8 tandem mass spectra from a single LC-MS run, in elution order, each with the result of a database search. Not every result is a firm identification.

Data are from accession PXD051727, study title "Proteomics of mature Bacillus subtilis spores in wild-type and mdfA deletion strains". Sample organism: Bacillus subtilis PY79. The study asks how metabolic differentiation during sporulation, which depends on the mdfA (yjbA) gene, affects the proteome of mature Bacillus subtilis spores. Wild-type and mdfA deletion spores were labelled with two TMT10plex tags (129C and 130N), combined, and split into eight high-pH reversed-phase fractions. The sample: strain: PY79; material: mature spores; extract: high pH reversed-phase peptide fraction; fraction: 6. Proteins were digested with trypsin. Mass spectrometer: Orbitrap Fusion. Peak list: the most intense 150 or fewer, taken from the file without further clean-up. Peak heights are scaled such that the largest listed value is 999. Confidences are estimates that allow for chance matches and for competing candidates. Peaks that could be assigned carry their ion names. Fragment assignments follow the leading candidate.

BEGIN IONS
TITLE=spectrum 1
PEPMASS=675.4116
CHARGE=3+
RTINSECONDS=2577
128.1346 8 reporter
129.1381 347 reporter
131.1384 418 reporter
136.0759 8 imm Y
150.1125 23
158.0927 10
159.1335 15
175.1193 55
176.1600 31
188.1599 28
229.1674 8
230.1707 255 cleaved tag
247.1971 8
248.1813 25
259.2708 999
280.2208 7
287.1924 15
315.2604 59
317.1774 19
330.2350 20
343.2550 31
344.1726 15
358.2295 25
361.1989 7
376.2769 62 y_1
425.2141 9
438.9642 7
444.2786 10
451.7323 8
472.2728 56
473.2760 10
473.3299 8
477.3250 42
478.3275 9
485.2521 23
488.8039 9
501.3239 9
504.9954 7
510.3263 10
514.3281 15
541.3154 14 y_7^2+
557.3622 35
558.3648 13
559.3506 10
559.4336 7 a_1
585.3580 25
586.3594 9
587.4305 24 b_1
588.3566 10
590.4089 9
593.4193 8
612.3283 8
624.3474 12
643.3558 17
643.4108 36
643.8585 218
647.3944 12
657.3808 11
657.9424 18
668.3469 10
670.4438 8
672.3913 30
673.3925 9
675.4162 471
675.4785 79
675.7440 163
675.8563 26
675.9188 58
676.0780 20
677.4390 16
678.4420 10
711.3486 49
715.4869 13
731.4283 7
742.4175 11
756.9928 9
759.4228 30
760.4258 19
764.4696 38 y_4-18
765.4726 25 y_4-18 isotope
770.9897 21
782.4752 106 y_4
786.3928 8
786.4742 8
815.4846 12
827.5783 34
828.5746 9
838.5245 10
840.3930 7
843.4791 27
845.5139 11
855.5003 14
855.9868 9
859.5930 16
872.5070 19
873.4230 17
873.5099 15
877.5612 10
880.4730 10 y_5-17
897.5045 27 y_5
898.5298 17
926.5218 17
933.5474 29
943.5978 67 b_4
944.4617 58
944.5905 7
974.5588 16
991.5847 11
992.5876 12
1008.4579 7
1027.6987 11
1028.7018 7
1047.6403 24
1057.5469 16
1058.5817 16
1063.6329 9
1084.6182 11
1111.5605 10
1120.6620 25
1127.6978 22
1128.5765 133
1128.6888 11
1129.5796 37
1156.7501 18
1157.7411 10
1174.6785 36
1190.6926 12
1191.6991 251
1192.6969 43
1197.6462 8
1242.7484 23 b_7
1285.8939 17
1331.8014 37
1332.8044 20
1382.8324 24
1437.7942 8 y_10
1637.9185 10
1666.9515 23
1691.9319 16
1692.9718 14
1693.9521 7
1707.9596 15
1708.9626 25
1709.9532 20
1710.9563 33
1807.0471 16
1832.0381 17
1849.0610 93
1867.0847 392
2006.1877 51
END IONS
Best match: [TMT6plex]-K[TMT6plex]LQDLAN[Deamidated]SYRK[TMT6plex], possible, 45%
Observed mass: 2023.213 Da

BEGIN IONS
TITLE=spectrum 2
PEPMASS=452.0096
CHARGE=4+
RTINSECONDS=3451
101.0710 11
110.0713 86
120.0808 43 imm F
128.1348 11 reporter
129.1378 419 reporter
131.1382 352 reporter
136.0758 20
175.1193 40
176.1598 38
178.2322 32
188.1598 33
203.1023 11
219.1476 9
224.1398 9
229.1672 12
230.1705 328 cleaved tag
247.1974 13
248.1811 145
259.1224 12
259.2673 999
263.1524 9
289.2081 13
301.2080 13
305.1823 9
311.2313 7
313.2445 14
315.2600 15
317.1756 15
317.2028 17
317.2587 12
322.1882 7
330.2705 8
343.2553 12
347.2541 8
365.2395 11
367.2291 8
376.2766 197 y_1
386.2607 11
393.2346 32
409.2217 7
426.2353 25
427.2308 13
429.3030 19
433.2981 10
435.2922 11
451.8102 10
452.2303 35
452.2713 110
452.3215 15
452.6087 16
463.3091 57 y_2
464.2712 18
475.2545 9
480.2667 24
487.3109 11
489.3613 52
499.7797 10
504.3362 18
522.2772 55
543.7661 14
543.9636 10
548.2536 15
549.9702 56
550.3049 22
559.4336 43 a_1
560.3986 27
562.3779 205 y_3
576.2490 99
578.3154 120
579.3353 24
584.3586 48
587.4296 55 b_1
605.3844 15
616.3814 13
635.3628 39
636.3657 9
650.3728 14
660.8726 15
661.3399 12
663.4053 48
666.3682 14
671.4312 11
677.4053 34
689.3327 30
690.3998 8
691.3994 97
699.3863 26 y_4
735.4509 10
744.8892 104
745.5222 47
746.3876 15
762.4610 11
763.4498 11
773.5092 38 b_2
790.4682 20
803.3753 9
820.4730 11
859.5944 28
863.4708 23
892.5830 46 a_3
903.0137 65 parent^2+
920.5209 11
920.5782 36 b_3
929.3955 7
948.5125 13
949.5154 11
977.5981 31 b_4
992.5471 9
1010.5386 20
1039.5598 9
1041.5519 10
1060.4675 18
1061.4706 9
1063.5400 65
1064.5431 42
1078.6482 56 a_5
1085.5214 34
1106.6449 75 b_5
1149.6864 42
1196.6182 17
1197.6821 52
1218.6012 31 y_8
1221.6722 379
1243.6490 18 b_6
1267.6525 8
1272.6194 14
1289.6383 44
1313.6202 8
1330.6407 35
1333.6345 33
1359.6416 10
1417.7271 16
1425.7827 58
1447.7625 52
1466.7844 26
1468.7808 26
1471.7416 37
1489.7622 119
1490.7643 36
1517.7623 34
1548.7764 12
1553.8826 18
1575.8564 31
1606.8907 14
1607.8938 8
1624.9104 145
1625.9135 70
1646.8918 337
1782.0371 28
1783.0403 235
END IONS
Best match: [TMT6plex]-K[TMT6plex]WFGEDVSK[TMT6plex] with a sodium ion in place of a proton (+21.982 Da) (unlocalised), probable, 90%
From protein: L-cystine-binding protein TcyA (tcyA, P42199)
Taxon: Bacillus subtilis
Observed mass: 1804.009 Da

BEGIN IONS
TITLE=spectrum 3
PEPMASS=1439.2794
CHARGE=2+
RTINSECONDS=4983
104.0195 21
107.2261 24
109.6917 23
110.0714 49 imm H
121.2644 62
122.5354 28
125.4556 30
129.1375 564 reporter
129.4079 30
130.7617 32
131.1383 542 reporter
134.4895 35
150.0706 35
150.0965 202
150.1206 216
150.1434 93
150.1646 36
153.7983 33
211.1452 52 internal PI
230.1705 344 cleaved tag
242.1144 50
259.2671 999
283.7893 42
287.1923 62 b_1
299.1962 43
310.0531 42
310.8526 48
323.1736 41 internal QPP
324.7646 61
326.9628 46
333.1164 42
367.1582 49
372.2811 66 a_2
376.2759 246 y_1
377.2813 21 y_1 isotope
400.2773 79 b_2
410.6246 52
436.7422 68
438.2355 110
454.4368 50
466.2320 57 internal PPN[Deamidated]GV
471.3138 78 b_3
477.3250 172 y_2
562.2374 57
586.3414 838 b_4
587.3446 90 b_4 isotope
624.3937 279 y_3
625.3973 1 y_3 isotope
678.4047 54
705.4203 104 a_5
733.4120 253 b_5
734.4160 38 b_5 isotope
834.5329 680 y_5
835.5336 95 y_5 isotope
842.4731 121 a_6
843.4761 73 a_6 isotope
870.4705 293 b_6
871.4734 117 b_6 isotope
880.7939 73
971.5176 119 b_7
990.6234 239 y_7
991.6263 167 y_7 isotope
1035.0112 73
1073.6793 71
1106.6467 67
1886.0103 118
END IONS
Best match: [TMT6plex]-GLADFHTASVGYQPPN[Deamidated]GVPIFTK[TMT6plex] at M+2, probable, 85%
From protein: Spore coat protein I (cotI, O34656)
Taxon: Bacillus subtilis
Observed mass: 2876.544 Da (M+2 peak)

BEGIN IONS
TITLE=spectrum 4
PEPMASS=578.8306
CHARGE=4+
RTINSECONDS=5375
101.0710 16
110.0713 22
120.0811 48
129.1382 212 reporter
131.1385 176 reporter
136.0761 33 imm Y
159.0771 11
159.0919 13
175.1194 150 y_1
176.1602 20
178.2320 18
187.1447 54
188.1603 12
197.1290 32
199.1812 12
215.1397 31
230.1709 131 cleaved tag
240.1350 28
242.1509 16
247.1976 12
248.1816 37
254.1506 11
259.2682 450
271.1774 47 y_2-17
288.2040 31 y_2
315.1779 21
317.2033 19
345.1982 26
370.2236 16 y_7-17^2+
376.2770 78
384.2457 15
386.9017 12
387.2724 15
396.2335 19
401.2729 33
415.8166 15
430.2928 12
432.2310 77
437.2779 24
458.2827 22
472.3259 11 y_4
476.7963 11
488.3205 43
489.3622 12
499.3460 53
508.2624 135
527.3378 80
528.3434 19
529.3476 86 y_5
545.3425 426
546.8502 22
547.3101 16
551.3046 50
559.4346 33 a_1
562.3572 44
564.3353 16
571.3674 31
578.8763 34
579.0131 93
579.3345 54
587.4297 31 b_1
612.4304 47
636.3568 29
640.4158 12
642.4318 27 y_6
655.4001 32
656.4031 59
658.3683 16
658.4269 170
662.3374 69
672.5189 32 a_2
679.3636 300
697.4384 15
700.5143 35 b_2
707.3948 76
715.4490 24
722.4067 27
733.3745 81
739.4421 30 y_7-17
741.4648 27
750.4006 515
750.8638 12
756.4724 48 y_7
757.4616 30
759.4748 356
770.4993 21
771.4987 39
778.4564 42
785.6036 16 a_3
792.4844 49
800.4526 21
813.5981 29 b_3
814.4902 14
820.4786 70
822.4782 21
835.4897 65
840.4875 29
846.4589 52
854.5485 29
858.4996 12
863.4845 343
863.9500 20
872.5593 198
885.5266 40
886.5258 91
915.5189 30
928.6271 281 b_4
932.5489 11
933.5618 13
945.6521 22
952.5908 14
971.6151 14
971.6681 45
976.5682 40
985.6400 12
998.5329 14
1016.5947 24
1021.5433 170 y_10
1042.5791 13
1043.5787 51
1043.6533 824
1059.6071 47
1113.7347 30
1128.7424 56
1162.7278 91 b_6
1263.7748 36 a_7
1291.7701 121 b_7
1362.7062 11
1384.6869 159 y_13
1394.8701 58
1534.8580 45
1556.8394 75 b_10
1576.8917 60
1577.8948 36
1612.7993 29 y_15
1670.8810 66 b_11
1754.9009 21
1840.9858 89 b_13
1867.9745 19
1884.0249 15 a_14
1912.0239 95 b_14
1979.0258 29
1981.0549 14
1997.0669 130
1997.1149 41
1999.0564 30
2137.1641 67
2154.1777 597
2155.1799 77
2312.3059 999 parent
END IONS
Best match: [TMT6plex]-K[TMT6plex]LLDYAEAGDNIGALLR with a sodium ion in place of a proton (+21.982 Da) (unlocalised), probable, 90%
From protein: Elongation factor Tu (tuf, P33166)
Taxon: Bacillus subtilis
Observed mass: 2311.293 Da

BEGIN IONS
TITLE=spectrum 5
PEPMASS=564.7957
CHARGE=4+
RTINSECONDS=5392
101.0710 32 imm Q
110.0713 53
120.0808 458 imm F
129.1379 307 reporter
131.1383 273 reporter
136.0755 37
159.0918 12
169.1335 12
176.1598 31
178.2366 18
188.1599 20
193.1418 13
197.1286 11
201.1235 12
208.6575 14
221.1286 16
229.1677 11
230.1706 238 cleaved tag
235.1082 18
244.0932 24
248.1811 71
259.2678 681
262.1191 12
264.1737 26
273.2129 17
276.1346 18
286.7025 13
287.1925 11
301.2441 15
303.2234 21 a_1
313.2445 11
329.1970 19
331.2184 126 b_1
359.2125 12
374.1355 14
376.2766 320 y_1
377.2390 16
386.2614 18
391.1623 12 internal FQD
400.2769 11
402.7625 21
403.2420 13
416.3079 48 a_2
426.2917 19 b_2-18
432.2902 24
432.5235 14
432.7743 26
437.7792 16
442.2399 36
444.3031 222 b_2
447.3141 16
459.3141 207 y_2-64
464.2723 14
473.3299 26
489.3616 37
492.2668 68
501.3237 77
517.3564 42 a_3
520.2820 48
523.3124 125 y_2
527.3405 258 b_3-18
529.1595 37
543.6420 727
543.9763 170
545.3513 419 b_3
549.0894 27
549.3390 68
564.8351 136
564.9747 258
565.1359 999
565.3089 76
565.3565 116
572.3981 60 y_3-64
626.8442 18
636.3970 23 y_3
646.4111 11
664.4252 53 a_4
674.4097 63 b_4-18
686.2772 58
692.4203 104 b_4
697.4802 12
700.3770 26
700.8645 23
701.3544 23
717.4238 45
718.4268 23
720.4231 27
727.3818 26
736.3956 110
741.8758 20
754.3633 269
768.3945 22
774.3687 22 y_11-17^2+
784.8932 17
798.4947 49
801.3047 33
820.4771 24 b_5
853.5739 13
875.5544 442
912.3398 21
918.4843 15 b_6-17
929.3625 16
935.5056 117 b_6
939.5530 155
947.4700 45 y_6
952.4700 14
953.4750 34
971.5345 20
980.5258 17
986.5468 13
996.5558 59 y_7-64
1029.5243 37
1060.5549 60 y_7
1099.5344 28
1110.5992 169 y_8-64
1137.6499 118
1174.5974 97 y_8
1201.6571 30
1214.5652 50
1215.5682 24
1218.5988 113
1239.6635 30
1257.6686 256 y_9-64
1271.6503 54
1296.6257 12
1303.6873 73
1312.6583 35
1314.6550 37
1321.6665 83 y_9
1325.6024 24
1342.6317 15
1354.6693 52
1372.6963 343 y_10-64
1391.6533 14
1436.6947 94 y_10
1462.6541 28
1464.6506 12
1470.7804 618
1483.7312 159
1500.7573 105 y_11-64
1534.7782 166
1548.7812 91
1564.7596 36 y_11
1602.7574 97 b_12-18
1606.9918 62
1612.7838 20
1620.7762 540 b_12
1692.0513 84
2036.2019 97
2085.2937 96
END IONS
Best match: [TMT6plex]-TITFQDFNLSSDLM[Oxidation]K[TMT6plex], carrying a sodium ion in place of a proton (+21.982 Da) at an undetermined site, probable, 90%
From protein: DEAD-box ATP-dependent RNA helicase CshA (cshA, P96614)
Taxon: Bacillus subtilis
Observed mass: 2255.154 Da

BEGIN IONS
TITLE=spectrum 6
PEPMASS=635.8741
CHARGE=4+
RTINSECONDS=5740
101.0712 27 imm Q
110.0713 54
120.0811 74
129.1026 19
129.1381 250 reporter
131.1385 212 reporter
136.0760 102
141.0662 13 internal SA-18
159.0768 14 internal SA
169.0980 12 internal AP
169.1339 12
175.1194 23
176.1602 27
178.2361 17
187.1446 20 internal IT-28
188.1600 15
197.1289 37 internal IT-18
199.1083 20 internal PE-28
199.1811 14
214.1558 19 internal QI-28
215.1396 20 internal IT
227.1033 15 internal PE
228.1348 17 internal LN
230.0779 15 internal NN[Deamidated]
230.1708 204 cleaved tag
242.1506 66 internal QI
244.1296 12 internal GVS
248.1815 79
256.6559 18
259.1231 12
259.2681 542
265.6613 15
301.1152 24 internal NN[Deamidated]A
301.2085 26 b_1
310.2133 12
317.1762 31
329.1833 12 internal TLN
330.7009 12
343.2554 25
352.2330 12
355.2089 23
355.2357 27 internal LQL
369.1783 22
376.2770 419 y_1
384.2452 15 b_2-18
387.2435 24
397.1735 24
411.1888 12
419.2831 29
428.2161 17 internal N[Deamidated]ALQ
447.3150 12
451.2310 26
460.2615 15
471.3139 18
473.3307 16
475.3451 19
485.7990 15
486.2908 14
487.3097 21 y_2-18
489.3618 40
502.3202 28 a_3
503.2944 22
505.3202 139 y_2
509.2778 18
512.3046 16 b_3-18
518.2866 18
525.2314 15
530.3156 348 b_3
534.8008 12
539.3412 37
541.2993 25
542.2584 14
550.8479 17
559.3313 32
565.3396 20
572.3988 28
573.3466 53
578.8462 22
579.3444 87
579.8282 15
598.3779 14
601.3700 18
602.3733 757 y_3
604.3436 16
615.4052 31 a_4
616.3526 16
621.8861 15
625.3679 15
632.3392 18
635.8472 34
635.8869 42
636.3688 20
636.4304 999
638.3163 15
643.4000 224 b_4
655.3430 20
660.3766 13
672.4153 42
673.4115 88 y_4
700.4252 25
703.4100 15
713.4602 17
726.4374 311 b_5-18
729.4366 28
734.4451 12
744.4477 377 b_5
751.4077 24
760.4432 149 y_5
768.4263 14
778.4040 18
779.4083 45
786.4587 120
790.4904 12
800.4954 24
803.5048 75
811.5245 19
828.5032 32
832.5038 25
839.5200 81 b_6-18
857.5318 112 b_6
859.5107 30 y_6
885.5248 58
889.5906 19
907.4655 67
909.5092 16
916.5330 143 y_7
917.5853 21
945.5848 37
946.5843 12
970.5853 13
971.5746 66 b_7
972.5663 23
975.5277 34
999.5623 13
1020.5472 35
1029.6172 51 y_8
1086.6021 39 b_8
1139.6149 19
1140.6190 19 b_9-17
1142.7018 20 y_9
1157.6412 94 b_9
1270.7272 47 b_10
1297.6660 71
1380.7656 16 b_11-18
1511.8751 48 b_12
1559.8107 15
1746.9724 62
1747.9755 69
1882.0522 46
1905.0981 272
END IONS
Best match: [TMT6plex]-ATQITLNN[Deamidated]ALQLIGVSAPEK[TMT6plex], probable, 95%
Precursor error: +1.8 ppm
From protein: Arginine--tRNA ligase (argS, P46906)
Taxon: Bacillus subtilis
Observed mass: 2539.467 Da

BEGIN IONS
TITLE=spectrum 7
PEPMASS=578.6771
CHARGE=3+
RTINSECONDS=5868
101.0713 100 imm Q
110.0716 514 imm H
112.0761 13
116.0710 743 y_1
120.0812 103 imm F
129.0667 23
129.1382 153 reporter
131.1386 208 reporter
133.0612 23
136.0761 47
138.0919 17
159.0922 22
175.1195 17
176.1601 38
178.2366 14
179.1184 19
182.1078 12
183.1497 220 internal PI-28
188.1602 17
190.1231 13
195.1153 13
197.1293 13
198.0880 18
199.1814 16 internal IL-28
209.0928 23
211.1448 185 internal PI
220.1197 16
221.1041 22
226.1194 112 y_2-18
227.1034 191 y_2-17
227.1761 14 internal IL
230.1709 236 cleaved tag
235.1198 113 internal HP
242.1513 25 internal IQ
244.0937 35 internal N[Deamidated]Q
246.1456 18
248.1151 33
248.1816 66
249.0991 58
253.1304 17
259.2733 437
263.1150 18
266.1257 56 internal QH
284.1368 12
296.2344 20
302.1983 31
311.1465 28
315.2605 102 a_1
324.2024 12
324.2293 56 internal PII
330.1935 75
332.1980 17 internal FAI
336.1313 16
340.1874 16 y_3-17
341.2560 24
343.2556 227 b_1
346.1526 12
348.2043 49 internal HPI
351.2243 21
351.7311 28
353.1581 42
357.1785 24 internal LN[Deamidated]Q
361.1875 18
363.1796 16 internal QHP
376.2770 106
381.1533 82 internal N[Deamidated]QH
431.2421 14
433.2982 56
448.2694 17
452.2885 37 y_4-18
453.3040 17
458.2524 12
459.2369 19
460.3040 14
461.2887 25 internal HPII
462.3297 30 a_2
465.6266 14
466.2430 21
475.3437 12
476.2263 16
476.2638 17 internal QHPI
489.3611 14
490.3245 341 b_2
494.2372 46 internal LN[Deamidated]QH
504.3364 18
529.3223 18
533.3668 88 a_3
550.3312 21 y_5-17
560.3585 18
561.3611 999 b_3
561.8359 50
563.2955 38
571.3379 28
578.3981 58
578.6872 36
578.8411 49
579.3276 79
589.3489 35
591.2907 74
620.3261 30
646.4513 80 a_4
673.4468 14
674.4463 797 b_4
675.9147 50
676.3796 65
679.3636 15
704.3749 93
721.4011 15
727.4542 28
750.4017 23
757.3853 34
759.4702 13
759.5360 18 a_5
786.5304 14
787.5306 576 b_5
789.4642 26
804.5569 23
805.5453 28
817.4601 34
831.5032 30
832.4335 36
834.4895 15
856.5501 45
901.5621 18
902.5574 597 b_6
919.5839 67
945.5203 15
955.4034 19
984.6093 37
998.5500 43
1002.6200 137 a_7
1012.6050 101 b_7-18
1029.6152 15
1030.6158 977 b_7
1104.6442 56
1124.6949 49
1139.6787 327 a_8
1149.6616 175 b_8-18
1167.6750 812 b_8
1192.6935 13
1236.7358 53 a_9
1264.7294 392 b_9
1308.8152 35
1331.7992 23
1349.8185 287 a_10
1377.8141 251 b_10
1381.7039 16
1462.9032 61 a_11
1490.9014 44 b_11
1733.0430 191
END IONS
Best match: [TMT6plex]-IFAILN[Deamidated]QHPIIQP, confident, 98%
Precursor error: +0.9 ppm
From protein: Surfactin synthase thioesterase subunit (srfAD, Q08788)
Taxon: Bacillus subtilis
Observed mass: 1733.009 Da

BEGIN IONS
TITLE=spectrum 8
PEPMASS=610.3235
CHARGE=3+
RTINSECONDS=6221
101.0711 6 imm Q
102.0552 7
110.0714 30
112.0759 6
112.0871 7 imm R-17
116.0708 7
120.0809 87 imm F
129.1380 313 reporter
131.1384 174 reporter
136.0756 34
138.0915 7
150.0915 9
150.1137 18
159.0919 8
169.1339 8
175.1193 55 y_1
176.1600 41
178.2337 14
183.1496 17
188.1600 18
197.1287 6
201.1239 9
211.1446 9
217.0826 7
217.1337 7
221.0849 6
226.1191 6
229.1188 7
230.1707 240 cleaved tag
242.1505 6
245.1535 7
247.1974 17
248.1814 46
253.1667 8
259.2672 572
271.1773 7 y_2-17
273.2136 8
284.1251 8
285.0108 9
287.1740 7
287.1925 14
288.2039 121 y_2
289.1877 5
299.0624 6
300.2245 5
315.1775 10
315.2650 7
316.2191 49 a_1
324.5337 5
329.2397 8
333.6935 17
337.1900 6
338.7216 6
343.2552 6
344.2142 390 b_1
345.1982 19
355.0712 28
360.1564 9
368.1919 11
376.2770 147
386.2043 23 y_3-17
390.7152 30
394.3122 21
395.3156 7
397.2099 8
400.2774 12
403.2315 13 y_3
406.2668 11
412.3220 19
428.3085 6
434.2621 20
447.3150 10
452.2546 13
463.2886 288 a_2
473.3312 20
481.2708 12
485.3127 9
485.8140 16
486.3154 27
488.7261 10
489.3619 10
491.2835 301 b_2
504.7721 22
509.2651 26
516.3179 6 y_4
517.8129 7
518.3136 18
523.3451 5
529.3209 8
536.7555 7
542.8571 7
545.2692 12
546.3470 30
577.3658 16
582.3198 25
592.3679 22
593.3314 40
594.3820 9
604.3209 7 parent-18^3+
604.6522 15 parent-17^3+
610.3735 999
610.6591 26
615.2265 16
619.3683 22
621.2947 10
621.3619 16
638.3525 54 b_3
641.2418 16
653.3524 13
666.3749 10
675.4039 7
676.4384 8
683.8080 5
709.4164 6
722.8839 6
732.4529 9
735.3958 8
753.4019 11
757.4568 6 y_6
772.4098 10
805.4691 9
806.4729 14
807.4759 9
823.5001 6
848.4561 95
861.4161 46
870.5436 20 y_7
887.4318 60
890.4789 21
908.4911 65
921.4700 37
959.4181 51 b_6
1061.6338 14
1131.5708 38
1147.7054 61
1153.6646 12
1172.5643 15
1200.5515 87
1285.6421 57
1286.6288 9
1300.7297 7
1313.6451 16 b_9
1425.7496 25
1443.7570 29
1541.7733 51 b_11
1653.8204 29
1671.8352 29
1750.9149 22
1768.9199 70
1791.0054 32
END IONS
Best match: [TMT6plex]-NFFPADLQLIDLR with a potassium ion in place of a proton (+37.956 Da); the site is not settled, probable, 90%
From protein: Putative sporulation hydrolase CotR (cotR, O06996)
Taxon: Bacillus subtilis
Observed mass: 1827.949 Da